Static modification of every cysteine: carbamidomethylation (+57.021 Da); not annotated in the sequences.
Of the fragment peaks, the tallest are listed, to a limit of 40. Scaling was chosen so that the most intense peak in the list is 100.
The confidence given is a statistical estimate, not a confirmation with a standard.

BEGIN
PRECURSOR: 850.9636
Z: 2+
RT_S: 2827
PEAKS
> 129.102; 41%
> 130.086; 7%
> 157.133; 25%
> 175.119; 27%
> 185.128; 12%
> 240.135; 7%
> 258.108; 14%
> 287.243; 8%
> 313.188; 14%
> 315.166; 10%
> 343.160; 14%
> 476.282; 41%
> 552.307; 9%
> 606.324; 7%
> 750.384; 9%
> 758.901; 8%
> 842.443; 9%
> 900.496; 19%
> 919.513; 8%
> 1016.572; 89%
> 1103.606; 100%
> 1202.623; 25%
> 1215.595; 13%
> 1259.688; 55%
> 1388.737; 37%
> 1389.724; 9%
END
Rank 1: ALQEGVSPSKLDSLTR
Match probability: 0.99
Precursor mass error: +1.3 ppm | Explained intensity: 74% | Precursor neutral mass: 1699.913 Da
Fragment annotation: 1103.606 (y10); 1016.572 (y9); 1259.688 (y12); 476.282 (y4); 1388.737 (y13); 175.119 (y1); 157.133 (a2); 313.188 (b3); 258.108 (QE internal); 185.128 (b2); 552.307 (y10(2+)); 750.384 (y14-17(2+)); 842.443 (prec-17(2+)); 758.901 (y14(2+)); 919.513 (y8)

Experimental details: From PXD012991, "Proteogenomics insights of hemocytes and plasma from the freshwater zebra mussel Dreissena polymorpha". The biological source of the sample is Dreissena polymorpha. Protein cleavage by trypsin. The instrument was Q Exactive.